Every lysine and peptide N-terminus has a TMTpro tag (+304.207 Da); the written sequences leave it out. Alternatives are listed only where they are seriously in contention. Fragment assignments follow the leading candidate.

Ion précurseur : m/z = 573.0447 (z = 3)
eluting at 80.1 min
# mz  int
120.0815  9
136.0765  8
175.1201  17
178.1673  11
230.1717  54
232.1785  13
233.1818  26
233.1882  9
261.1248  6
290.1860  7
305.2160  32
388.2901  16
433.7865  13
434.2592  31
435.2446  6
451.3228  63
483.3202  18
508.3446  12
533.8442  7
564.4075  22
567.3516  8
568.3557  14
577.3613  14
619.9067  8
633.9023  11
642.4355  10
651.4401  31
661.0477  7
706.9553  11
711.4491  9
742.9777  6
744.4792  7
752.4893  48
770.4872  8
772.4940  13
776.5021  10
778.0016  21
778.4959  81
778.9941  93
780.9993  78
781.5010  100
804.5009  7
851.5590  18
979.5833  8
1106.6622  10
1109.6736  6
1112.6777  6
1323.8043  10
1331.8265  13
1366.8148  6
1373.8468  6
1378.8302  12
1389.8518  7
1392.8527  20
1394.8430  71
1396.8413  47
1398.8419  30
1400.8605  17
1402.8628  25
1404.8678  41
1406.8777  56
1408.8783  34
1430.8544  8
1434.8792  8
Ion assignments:
y1: 451.3228
y2: 564.4075
y3: 651.4401
y4: 752.4893
y5: 851.5590
y6^2: 642.4355
b1: 434.2592
b2^2: 433.7865
b3^2: 483.3202
b4^2: 533.8442
b5^2: 577.3613
b6^2: 633.9023
b5-18^2: 568.3557
intact tag: 305.2160
Best hit: EKVTSLK (prob. 99%)
PTMs: only the fixed ones; Bond coverage: 6 of 6; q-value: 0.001; Source protein: Neurofibromin (Nf1, Q04690); Organism: Mus musculus; Order taken from the database: none

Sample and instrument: The sample was prepared from Mus musculus. Sample details: run type: fraction series; material: hippocampus; fraction: 12. Proteins were cut into peptides with trypsin. Note that the data were acquired on Orbitrap Exploris 480 with HCD fragmentation.